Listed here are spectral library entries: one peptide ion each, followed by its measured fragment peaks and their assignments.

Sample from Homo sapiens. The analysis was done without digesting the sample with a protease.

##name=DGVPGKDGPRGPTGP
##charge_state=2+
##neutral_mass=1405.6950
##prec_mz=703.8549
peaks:
102.055, 3 / 110.071, 8 / 116.071, 19 "y1" / 120.081, 14 / 127.087, 5 / 129.102, 53 / 132.102, 4 / 136.076, 3 / 145.060, 2 "a2" / 155.081, 10 "y2-H2O" /
156.076, 2 / 159.091, 2 / 171.076, 2 / 171.112, 2 "int PT-CO" / 172.108, 3 / 173.056, 14 "b2" / 173.092, 18 "y2" / 186.124, 16 "int GK" / 199.109, 2 "int PT" / 203.139, 2 /
219.112, 3 / 226.119, 4 / 227.101, 2 / 228.170, 2 / 244.129, 12 "a3" / 272.124, 9 "b3" / 283.176, 22 "int PGK" / 301.151, 2 "int GKD" / 311.180, 2 "int GPR" / 329.145, 2 /
371.192, 2 "y4" / 380.192, 8 / 398.203, 19 "int PGKD" / 428.214, 3 "y5" / 431.729, 2 / 455.227, 3 "int PGKDG" / 473.248, 4 / 482.253, 12 "y10-H2O^2+" / 491.259, 12 "y10^2+" / 502.257, 3 /
510.764, 13 "y11-H2O^2+" / 514.788, 2 / 519.769, 20 "y11^2+" / 559.290, 8 "y12-H2O^2+" / 568.296, 100 "y12^2+" / 617.828, 2 "y13^2+" / 641.341, 2 / 646.340, 3 "y14^2+" / 681.368, 10 "y7" / 708.378, 5 /
738.388, 70 "y8" / 765.404, 3 / 853.415, 32 "y9" / 866.456, 2 / 923.472, 2 / 945.495, 3 / 946.487, 2 / 963.494, 3 "y10-H2O" / 981.511, 6 "y10" / 1020.523, 8 "y11-H2O" /
1038.532, 23 "y11" / 1118.555, 4 "y12-NH3" / 1135.585, 48 "y12" / 1178.615, 2
Posterior probability: 99%